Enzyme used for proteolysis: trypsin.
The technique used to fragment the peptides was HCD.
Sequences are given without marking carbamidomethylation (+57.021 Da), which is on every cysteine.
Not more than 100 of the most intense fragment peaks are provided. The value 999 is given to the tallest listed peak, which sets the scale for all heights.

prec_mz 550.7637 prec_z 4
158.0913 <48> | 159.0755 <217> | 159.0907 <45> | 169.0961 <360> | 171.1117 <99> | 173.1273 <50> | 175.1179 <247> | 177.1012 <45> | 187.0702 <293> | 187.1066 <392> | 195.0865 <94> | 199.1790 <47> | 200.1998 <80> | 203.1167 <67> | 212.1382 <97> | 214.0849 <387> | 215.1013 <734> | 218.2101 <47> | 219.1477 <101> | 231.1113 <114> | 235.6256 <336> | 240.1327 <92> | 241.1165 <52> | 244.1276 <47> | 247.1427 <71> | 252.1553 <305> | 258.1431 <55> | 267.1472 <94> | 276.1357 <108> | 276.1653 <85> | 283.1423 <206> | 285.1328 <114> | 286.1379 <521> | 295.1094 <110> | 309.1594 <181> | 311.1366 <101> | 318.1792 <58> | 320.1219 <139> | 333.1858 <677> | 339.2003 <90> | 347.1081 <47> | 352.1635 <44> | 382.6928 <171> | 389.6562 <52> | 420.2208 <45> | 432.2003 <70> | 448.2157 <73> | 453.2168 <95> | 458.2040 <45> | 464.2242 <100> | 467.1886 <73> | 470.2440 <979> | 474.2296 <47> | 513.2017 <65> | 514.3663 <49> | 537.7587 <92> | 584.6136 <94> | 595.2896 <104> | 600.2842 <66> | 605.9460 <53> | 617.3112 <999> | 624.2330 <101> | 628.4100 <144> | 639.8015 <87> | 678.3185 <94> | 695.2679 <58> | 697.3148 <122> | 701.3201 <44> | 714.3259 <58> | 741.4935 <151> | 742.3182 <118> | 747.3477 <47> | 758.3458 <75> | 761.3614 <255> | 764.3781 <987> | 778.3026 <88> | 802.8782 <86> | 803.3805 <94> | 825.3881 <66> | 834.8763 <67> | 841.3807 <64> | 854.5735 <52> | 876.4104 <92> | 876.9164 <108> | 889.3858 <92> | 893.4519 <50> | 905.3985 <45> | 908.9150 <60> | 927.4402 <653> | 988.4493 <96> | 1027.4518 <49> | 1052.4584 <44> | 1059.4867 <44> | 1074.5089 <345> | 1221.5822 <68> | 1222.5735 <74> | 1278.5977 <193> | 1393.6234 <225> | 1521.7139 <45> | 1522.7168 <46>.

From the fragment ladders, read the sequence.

The precursor, m/z 550.7637 with charge state 4+, has neutral mass 2199.026 Da.

Here is the y series, read from the C-terminus and starting from water plus a proton (19.018):
y1 175.1179: +156.1001 = R
y2 276.1653: +101.0474 = T
y3 333.1858: +57.0205 = G
y4 470.2440: +137.0582 = H
y5 617.3112: +147.0672 = F
y6 764.3781: +147.0669 = F
y7 927.4402: +163.0621 = Y
y8 1074.5089: +147.0687 = F
y9 1221.5822: +147.0733 = F
y10 1278.5977: +57.0155 = G
y11 1393.6234: +115.0257 = D
y12 1521.7139: +128.0905 = K
From the last y ion to the whole peptide (MH+): 678.32 = a gap that this step does not resolve

b ions in order from the N-terminus, measured from a proton (1.007):
b2 215.1013: +214.0940 = a mass that would fit D + V
b3 286.1379: +71.0366 = A

Between the cleavages of b 286.1379 and y 1521.7139, by the precursor mass: 393.19 = a gap that this step does not resolve

Sequence with mass gaps: [214.0940 Da]A[393.19 Da]KDGFFYFFHGTR.

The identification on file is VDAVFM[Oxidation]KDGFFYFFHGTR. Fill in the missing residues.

214.0940 Da is VD, whose residues add up to 214.095.
393.19 Da is VFM[Oxidation], whose residues add up to 393.172.
The whole peptide comes to 2199.025 Da, against 2199.026 measured.

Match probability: 0.99
Explained peaks: 158.0913 y1-17 | 159.0755 internal-GT | 171.1117 internal-AV | 175.1179 y1 | 187.0702 internal-DA | 187.1066 a2 | 195.0865 internal-HG | 215.1013 b2 | 219.1477 internal-VF-28 | 235.6256 y4^2+ | 244.1276 internal-KD | 247.1427 internal-VF | 258.1431 a3 | 276.1357 internal-M[Oxidation]K | 276.1653 y2 | 283.1423 internal-FY-28 | 285.1328 internal-FH | 286.1379 b3 | 295.1094 internal-FM[Oxidation] | 309.1594 y5^2+ | 311.1366 internal-FY | 318.1792 internal-AVF | 320.1219 internal-DGF | 333.1858 y3 | 352.1635 internal-GFF | 382.6928 y6^2+ | 432.2003 internal-FFH | 448.2157 internal-KDGF | 453.2168 y4-17 | 458.2040 internal-FFY | 464.2242 y7^2+ | 467.1886 internal-DGFF | 470.2440 y4 | 537.7587 y8^2+ | 600.2842 y5-17 | 605.9460 y14^3+ | 617.3112 y5 | 639.8015 y10^2+ | 697.3148 y11^2+ | 747.3477 y6-17 | 761.3614 y12^2+ | 764.3781 y6 | 802.8782 y13-64^2+ | 803.3805 y13-64^2+ M+1 | 834.8763 y13^2+ | 905.3985 b8-17 | 927.4402 y7 | 1074.5089 y8 | 1221.5822 y9 | 1278.5977 y10 | 1393.6234 y11 | 1521.7139 y12 | 1522.7168 y12 M+1